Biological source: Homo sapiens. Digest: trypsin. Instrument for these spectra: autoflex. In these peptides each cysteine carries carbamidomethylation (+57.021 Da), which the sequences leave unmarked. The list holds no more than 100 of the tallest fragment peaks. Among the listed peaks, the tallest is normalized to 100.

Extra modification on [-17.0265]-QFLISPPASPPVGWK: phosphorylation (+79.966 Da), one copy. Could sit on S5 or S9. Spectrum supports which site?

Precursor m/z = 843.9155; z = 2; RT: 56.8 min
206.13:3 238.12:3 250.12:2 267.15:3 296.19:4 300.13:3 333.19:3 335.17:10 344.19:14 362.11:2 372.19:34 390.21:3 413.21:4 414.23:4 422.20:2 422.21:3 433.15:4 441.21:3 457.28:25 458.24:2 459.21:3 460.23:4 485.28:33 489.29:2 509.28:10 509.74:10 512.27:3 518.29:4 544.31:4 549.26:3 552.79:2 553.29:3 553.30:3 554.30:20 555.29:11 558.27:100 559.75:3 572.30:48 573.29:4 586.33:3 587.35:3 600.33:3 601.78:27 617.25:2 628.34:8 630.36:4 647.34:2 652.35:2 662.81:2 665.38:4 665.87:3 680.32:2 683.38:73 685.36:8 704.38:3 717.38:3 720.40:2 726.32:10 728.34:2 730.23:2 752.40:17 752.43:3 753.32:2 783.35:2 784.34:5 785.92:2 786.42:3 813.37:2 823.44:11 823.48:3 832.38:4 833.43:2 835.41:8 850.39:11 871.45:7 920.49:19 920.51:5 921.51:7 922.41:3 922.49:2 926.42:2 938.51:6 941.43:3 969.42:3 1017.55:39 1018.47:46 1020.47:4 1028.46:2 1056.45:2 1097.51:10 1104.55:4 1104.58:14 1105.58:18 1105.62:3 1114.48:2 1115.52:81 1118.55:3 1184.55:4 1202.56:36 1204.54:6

S9, not S5, is consistent with y10²⁺ at 558.27, b5 at 572.30 and y10 at 1115.52. The site is S9, that is, [-17.0265]-QFLISPPAS[+79.9663]PPVGWK.

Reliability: high, 99%
Peaks accounted for: y2 = 333.19; a3 = 344.19; b3 = 372.19; y3 = 390.21; int. PPAS[+79.9663] = 433.15; a4 = 457.28; b4 = 485.28; y4 = 489.29; y10-H3PO4²⁺ = 509.28; y9²⁺ = 509.74; a5 = 544.31; y10-H2O²⁺ = 549.26; y11-H3PO4²⁺ = 552.79; b5-H2O = 554.30; y10²⁺ = 558.27; b5 = 572.30; y5 = 586.33; y11²⁺ = 601.78; y13-H3PO4²⁺ = 665.87; y6 = 683.38; y7-H3PO4 = 752.40; y8-H3PO4 = 823.44; y7-H2O = 832.38; parent-NH3²⁺ = 835.41; y7 = 850.39; y9-H3PO4 = 920.49; y10-H3PO4 = 1017.55; y9 = 1018.47; y10-H2O = 1097.51; y11-H3PO4 = 1104.58; y11-H3PO4+i = 1105.58; y10 = 1115.52; y11-H2O = 1184.55; y11 = 1202.56